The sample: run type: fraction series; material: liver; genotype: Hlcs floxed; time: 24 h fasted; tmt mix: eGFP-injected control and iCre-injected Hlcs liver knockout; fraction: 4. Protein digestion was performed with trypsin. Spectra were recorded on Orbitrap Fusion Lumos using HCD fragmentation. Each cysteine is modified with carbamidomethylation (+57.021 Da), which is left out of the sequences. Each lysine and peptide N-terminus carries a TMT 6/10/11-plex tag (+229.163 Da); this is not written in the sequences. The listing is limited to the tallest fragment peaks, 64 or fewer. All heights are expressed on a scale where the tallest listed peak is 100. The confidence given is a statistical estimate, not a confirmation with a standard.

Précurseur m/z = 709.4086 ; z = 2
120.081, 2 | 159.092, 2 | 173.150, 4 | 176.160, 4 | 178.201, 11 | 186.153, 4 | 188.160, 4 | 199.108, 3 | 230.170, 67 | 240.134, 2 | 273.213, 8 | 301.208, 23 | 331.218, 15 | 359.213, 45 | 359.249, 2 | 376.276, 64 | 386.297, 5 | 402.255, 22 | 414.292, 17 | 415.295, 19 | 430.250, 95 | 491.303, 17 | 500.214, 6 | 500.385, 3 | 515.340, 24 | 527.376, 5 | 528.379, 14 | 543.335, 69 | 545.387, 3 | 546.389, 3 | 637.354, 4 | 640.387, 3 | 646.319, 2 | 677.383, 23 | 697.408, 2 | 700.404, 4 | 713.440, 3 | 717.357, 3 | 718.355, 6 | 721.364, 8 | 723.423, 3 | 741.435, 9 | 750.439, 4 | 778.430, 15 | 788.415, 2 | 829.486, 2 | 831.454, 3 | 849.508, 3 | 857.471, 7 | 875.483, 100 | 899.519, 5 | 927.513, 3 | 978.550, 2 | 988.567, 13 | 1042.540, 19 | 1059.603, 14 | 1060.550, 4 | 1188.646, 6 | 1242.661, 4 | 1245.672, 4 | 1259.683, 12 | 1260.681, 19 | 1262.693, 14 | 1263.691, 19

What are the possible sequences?
EALPTWDK
Certainty: secure, 99%

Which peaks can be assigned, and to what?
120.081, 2 ? | 159.092, 2 imm(W) | 173.150, 4 ? | 176.160, 4 ? | 178.201, 11 ? | 186.153, 4 ? | 188.160, 4 ? | 199.108, 3 int PT | 230.170, 67 tag ion | 240.134, 2 ? | 273.213, 8 ? | 301.208, 23 ? | 331.218, 15 a1 | 359.213, 45 b1 | 359.249, 2 y1-NH3 | 376.276, 64 y1 | 386.297, 5 ? | 402.255, 22 a2 | 414.292, 17 ? | 415.295, 19 ? | 430.250, 95 b2 | 491.303, 17 y2 | 500.214, 6 int PTWD | 500.385, 3 ? | 515.340, 24 a3 | 527.376, 5 ? | 528.379, 14 ? | 543.335, 69 b3 | 545.387, 3 ? | 546.389, 3 ? | 637.354, 4 ? | 640.387, 3 b4 | 646.319, 2 ? | 677.383, 23 y3 | 697.408, 2 ? | 700.404, 4 precursor-H2O^2 | 713.440, 3 a5 | 717.357, 3 ? | 718.355, 6 ? | 721.364, 8 ? | 723.423, 3 b5-H2O | 741.435, 9 b5 | 750.439, 4 ? | 778.430, 15 y4 | 788.415, 2 ? | 829.486, 2 ? | 831.454, 3 ? | 849.508, 3 ? | 857.471, 7 y5-H2O | 875.483, 100 y5 | 899.519, 5 a6 | 927.513, 3 b6 | 978.550, 2 ? | 988.567, 13 y6 | 1042.540, 19 b7 | 1059.603, 14 y7 | 1060.550, 4 ? | 1188.646, 6 ? | 1242.661, 4 ? | 1245.672, 4 ? | 1259.683, 12 ? | 1260.681, 19 ? | 1262.693, 14 ? | 1263.691, 19 ?

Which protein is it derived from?
COP9 signalosome complex subunit 4 (Cops4, O88544), residues 365 to 372.

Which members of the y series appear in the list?
y1, y2, y3, y4, y5, y6 and y7.